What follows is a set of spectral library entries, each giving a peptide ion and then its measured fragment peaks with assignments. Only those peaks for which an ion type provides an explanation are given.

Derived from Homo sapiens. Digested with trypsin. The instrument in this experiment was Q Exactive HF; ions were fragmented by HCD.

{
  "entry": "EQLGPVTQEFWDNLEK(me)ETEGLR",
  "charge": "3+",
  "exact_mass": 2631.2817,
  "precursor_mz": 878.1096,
  "mz_values": [197.1298, 230.1143, 240.0981, 241.0837, 254.1501, 258.1095, 345.2275, 353.1819, 371.1954, 410.2064, 575.3182, 601.8246, 659.3411, 704.3598, 752.3893, 825.9119, 829.4529, 846.4755, 881.4357, 890.4426, 945.4730, 945.9598, 946.4611, 954.4656, 975.5085, 995.9800, 996.4868, 1004.9920, 1054.5203, 1094.5465, 1103.0448, 1123.0464, 1131.5558, 1179.5963, 1188.0901, 1202.6459, 1317.6716, 1503.7556, 1650.8149],
  "intensity_values": [10, 10, 47, 13, 9, 54, 13, 24, 7, 18, 11, 12, 6, 10, 12, 22, 7, 14, 6, 33, 7, 13, 17, 28, 10, 6, 9, 100, 15, 8, 65, 12, 91, 7, 34, 26, 14, 14, 9],
  "assignment": ["internal PV", "a2", "b2-H2O", "b2-NH3", "internal GPV", "b2", "y3", "b3-H2O", "b3", "b4-H2O", "y5", "y10²⁺", "y11²⁺", "y6", "y12²⁺", "y13²⁺", "y7-NH3", "y7", "y14-H2O²⁺", "y14²⁺", "y15-H2O²⁺", "y15-NH3²⁺", "y15-NH3²⁺ iso1", "y15²⁺", "y8", "y16-H2O²⁺", "y16-NH3²⁺", "y16²⁺", "y17²⁺", "y18-NH3²⁺", "y18²⁺", "y19-NH3²⁺", "y19²⁺", "y20-NH3²⁺", "y20²⁺", "y10", "y11", "y12", "y13"]
}
Probability: 0.90

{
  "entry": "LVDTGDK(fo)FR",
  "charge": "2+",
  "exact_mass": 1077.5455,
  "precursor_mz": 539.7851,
  "mz_values": [86.0973, 88.0402, 120.0816, 158.0941, 175.1198, 185.1656, 213.1619, 217.0844, 322.1862, 328.1895, 478.2819, 650.3331, 751.3742, 848.4008, 866.4052, 965.4697],
  "intensity_values": [100, 4, 36, 5, 23, 46, 10, 3, 3, 3, 8, 9, 15, 4, 35, 4],
  "assignment": ["imm L/I", "imm D", "imm F", "y1-NH3", "y1", "a2", "b2", "internal DT", "y2", "b3", "y3", "y5", "y6", "y7-H2O", "y7", "y8"]
}
Probability: 0.90

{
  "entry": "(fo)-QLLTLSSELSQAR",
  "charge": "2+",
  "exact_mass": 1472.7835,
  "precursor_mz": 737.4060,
  "mz_values": [102.0563, 157.0618, 175.1199, 187.1449, 197.1288, 199.1814, 201.1252, 215.1407, 227.1776, 242.1513, 246.1598, 252.1359, 270.1463, 355.2354, 383.2321, 461.2505, 466.2696, 484.2793, 574.3329, 579.3506, 684.3901, 703.3838, 728.3932, 790.4112, 859.4222, 877.4406, 990.5326, 1091.5743, 1204.6620],
  "intensity_values": [7, 6, 25, 51, 7, 16, 9, 31, 18, 29, 11, 6, 98, 6, 31, 29, 62, 26, 20, 25, 7, 15, 9, 39, 7, 100, 52, 69, 12],
  "assignment": ["imm E", "b1", "y1", "internal LT-CO", "internal LT-H2O", "internal LL-CO", "internal LS", "internal LT", "internal LL", "a2", "y2", "b2-H2O", "b2", "a3", "b3", "y4", "b4-H2O", "b4", "y5", "b5-H2O", "b6", "y6", "p-H2O²⁺", "y7", "y8-H2O", "y8", "y9", "y10", "y11"]
}
Probability: 0.90

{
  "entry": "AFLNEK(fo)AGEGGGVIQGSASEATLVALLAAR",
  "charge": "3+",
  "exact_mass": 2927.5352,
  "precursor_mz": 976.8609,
  "mz_values": [219.1133, 227.1757, 242.1516, 246.1569, 317.1954, 400.1852, 430.2835, 543.3719, 575.2781, 614.4061, 686.3483, 713.4755, 731.3713, 785.3919, 802.4113, 826.5645, 859.4285, 927.6079, 971.4633, 988.4734, 998.6372, 1045.4977, 1102.5165, 1127.6759, 1159.5577, 1214.7202, 1240.5909, 1241.5809, 1258.6239, 1285.7394, 1371.7145, 1372.7607, 1411.7627, 1557.8297],
  "intensity_values": [19, 16, 19, 23, 40, 15, 36, 40, 19, 80, 18, 91, 26, 18, 29, 48, 14, 82, 15, 33, 81, 15, 14, 47, 36, 100, 14, 22, 52, 32, 33, 46, 15, 36],
  "assignment": ["b2", "internal LL", "internal IQ", "y2", "y3", "internal NEK(fo)", "y4", "y5", "b5", "y6", "b14²⁺", "y7", "b6", "b7-NH3", "b7", "y8", "b8", "y9", "b9-NH3", "b9", "y10", "b10", "b11", "y11", "b12", "y12", "b13-H2O", "b13-NH3", "b13", "y13", "b14", "y14", "y15-H2O", "y16"]
}
Probability: 0.85